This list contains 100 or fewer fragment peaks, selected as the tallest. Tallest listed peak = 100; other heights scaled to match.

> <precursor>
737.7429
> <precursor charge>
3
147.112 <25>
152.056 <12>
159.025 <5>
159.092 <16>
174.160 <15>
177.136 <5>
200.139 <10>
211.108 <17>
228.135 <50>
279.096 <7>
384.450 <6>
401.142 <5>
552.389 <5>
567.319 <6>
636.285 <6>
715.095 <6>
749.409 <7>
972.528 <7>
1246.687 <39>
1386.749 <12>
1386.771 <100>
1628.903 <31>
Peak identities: y1 at 147.112 | y11 at 1386.771 | y13 at 1628.903 | b3 at 228.135 | y12-H2O++ at 749.409 | a3 at 200.139
Possible peptides:
1. AGVQNILEPQINFREELLK (about even, 60%)

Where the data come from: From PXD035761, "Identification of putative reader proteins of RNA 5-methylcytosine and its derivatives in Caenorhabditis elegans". The sample material stems from Caenorhabditis elegans. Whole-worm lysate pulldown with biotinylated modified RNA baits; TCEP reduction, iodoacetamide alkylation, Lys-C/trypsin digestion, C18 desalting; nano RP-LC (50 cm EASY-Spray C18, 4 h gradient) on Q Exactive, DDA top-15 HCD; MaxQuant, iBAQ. Sample conditions: material: whole worm lysate, RNA bait pulldown; time: gravid adult; medium: NGM plates with E. coli HB101. Enzyme used for proteolysis: trypsin. The measurements were made on Q Exactive. Multiply charged fragments may be listed at their singly charged m/z, since the data were charge-deconvoluted.